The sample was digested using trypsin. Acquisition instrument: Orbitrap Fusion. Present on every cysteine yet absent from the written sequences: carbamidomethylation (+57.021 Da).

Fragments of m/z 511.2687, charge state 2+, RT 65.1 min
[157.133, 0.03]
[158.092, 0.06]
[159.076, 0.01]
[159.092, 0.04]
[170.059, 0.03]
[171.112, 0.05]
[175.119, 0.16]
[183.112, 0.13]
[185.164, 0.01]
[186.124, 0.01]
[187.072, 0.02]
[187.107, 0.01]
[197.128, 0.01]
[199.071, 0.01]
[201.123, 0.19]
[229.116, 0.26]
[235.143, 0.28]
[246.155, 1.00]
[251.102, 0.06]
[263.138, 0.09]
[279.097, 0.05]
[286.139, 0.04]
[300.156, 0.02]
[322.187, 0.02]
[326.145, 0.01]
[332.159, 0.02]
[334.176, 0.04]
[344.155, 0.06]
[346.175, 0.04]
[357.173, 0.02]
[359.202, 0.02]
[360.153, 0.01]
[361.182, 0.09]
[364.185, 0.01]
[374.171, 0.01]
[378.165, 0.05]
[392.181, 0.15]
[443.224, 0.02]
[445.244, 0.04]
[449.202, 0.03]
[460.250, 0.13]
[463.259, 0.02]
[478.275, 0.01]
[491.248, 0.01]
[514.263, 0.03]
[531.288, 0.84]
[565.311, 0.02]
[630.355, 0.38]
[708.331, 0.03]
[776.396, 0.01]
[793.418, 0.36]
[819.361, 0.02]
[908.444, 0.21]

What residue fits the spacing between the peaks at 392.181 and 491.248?
The difference is 99.067, which corresponds to valine (V), residue mass 99.068.

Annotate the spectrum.
y1-NH3 (158.092), internal DA-CO (159.076), internal VA (171.112), y1 (175.119), internal DA (187.072), a2 (201.123), b2 (229.116), internal YV-CO (235.143), y2 (246.155), internal DY-CO (251.102), internal YV (263.138), internal DY (279.097), internal AVD (286.139), internal YVA (334.176), y3-NH3 (344.155), internal AVDA (357.173), y3 (361.182), a3 (364.185), b3-H2O (374.171), internal DYV (378.165), b3 (392.181), y4-NH3 (443.224), internal DYVA (449.202), y4 (460.250), b4 (491.248), y5-NH3 (514.263), y5 (531.288), y6 (630.355), y7 (793.418), y8 (908.444)

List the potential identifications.
LDYVAVDAR
Conf.: very strong

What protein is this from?
Glucose-6-phosphate 1-dehydrogenase (zwf-2, Q5LP19, Ruegeria pomeroyi), residues 88 to 96.

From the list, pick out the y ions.
y1, y2, y3, y4, y5, y6, y7 and y8.

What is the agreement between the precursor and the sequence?
The expected m/z is 511.2693, making the error -1.1 ppm.